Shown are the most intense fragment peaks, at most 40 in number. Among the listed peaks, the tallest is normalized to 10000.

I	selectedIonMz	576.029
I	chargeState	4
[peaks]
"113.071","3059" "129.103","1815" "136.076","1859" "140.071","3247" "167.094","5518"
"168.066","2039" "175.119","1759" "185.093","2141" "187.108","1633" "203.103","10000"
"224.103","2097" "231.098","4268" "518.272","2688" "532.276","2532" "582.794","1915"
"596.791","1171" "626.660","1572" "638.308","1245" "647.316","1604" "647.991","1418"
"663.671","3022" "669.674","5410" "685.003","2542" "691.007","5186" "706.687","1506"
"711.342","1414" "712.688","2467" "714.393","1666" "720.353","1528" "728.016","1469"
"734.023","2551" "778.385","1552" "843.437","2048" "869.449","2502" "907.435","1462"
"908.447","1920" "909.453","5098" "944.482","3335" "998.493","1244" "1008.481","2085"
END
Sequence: TEELNREVAGH(+57.02)TEQLQM(+15.99)SR, very weak
Assignments:
175.119	y1
778.385	y6
907.435	y7
1008.481	y8
647.991	y16+++
691.007	y17+++
734.023	y18+++
231.098	b2
647.316	b11++
714.393	y6-CH4SO
843.437	y7-CH4SO
944.482	y8-CH4SO
638.308	b11-H2O++
203.103	a2

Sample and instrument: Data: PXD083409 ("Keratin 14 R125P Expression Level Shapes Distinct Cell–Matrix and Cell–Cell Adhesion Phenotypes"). The biological material was derived from Homo sapiens. The sample: material: integrin adhesion complexes from keratinocytes; time: 72 h culture; extract: DTBP-crosslinked integrin adhesion complex isolation, in-gel trypsin digestion. Cleaved with trypsin. The data come from Q Exactive HF.